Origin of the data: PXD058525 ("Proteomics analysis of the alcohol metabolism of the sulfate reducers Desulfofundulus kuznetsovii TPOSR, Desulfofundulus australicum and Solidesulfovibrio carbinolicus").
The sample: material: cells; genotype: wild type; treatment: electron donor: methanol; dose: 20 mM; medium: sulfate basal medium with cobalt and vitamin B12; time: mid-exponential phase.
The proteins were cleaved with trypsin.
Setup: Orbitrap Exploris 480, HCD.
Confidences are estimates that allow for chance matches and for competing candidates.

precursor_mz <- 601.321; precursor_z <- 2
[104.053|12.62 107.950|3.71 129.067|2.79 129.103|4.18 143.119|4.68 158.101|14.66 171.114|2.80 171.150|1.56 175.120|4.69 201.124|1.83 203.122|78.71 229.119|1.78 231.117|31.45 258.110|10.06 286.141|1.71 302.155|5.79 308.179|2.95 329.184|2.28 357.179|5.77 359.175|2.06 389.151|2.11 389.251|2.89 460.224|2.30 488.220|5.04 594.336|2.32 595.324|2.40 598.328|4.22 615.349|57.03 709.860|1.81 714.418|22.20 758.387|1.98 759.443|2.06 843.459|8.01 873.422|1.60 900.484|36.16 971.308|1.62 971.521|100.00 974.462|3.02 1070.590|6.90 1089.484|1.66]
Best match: MVAGEVPETLR
Conf.: 0.99
Not ruled out: n/a
Bond coverage: 8 of 10; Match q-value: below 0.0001; Source protein: Clp protease ClpC (C3Y92_06035, A0A4P6HI48); Position in protein: 327-337; Order taken from the database: P7-E8, T9-L10
Fragment assignments: 175.120: y1 | 389.251: y3 | 615.349: y5 | 308.179: y5(2+) | 714.418: y6 | 843.459: y7 | 900.484: y8 | 971.521: y9 | 1070.590: y10 | 231.117: b2 | 302.155: b3 | 359.175: b4 | 488.220: b5 | 598.328: y5-17 | 203.122: a2 | 460.224: a5 | 129.067: internal AG | 143.119: internal VA-28 | 171.114: internal VA | 201.124: internal EV-28 | 229.119: internal EV | 258.110: internal AGE | 286.141: internal GEV | 357.179: internal VAGE | 104.053: Imm-M